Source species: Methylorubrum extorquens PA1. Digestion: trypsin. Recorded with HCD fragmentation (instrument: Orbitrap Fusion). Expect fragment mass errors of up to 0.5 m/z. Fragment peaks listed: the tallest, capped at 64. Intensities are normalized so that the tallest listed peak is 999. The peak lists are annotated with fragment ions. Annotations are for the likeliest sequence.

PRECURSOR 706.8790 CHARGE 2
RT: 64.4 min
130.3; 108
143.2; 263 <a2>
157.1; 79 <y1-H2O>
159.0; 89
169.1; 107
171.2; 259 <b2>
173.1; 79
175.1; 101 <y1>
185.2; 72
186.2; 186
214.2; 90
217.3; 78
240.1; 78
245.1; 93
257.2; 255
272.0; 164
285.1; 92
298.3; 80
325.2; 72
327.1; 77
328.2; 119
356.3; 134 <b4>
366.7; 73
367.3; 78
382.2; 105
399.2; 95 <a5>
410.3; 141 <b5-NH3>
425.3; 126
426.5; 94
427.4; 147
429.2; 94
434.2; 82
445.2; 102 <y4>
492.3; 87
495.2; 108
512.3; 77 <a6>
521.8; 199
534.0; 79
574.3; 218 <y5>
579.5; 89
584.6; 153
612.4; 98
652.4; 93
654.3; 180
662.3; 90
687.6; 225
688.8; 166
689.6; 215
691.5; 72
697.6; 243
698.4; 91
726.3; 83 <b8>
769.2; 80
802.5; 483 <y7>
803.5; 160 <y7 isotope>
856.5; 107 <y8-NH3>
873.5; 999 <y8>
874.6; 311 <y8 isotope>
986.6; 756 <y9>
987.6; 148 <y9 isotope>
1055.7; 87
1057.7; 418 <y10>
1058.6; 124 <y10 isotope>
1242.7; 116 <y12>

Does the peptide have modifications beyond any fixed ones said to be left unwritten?
Modifications to report: none.

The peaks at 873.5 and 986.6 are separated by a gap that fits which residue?
The separation is 113.1, consistent with leucine or isoleucine (L/I) at residue mass 113.1.

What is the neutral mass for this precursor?
The value is 1411.743 Da, the product of (m/z − 1.00728) and 2.

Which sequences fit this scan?
AVGQALADLEQAAR (99%)

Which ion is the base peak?
Identity of m/z 873.5: y8 - the last 8 residues (ADLEQAAR), charge 1+.

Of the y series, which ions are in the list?
y1, y4, y5, y7, y8, y9, y10 and y12.

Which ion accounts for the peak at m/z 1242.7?
m/z 1242.7: y12, the last 12 residues (GQALADLEQAAR), charge 1+.